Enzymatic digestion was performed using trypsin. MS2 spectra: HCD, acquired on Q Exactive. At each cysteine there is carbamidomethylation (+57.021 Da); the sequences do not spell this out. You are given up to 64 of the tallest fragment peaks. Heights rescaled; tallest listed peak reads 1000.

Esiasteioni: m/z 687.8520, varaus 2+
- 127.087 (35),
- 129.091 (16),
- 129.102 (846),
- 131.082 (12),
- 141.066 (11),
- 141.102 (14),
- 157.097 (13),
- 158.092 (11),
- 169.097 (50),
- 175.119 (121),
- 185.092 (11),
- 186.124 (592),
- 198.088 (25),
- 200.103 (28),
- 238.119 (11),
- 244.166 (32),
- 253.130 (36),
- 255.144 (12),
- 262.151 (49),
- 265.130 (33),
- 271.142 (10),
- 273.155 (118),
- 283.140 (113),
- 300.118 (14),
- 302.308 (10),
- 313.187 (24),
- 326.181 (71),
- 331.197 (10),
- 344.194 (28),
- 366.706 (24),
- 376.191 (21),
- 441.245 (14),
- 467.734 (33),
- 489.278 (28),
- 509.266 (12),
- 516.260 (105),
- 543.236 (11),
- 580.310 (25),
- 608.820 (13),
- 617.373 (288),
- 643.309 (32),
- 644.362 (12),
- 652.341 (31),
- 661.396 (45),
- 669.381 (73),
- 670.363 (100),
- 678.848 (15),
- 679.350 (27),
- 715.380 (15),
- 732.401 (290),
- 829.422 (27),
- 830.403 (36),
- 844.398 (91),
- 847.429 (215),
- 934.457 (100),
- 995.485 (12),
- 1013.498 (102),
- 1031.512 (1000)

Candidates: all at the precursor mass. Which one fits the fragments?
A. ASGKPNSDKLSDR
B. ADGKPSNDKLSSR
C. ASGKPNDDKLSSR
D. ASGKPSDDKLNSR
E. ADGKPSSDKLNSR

Best fit: D

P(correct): 0.99
Peak annotations: a2 = 131.082, b2-H2O = 141.066, int PS-CO = 157.097, y1-NH3 = 158.092, y1 = 175.119, int PS = 185.092, int GK = 186.124, b3-H2O = 198.088, int SGK-H2O = 255.144, y2 = 262.151, int SGK = 273.155, int PSD = 300.118, int KPS = 313.187, b4-H2O = 326.181, b4 = 344.194, y6^2 = 366.706, y3 = 376.191, b5 = 441.245, y8^2 = 467.734, y4 = 489.278, y9^2 = 516.260, y10^2 = 580.310, y11^2 = 608.820, y5 = 617.373, b7 = 643.309, y12^2 = 652.341, p-H2O^2 = 678.848, y6-NH3 = 715.380, y6 = 732.401, y7-H2O = 829.422, y7-NH3 = 830.403, y7 = 847.429, y8 = 934.457, y9-H2O = 1013.498, y9 = 1031.512